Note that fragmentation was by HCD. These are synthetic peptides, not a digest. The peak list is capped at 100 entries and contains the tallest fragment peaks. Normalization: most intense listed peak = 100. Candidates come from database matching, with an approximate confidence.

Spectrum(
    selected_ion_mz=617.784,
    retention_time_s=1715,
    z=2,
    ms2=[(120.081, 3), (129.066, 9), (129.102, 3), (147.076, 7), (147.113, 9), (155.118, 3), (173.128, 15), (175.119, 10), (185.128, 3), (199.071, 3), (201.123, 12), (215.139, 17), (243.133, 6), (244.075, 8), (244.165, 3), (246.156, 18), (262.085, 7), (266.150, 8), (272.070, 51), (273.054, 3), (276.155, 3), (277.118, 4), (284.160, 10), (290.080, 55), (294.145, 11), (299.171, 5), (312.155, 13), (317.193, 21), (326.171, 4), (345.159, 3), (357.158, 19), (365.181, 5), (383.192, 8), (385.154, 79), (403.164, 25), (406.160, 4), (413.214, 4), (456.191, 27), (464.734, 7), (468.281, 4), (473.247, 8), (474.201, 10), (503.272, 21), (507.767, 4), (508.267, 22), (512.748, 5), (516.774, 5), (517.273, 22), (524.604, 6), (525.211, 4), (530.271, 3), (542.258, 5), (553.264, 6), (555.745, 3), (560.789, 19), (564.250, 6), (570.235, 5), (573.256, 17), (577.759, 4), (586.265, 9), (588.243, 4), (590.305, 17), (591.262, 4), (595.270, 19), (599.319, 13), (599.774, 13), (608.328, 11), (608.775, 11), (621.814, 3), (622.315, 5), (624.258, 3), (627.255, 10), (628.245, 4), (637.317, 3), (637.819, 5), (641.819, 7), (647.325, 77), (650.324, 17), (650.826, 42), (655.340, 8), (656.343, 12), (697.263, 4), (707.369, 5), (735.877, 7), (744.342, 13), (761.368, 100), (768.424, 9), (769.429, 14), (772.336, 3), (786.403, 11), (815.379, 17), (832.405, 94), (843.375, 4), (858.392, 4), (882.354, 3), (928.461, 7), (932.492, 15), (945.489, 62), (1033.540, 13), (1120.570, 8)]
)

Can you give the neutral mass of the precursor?
1233.553 Da, obtained as 2 × (m/z − 1.00728).

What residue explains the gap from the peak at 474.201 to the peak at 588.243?
A gap of 114.042 fits asparagine (N), residue mass 114.043.

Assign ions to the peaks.
175.119 [y(1) +R], 246.156 [y(2) +A], 317.193 [y(3) +A], 503.272 [y(4) +W], 590.305 [y(5) +S], 647.325 [y(6) +G], 761.368 [y(7) +N], 832.405 [y(8) +A], 945.489 [y(9) +L], 473.247 [y(9)++], 553.264 [y(10)++ +C[Carbamidomethyl]], 290.080 [b(2) +EC[Carbamidomethyl]], 403.164 [b(3) +L], 474.201 [b(4) +A], 588.243 [b(5) +N], 744.342 [y(7)-NH3], 815.379 [y(8)-NH3], 928.461 [y(9)-NH3], 464.734 [y(9)-NH3++], 272.070 [b(2)-H2O], 385.154 [b(3)-H2O], 456.191 [b(4)-H2O], 570.235 [b(5)-H2O], 627.255 [b(6)-H2O], 628.245 [b(6)-NH3], 262.085 [a(2)], 608.775 [p-H2O++], 185.128 [int. LA], 299.171 [int. LAN], 345.159 [int. C[Carbamidomethyl]LA]

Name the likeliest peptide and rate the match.
EC[Carbamidomethyl]LANGSWAAR (confidence 0.99)

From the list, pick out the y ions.
y1, y2, y3, y4, y5, y6, y7, y8, y9 and y10.

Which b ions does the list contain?
b2, b3, b4 and b5.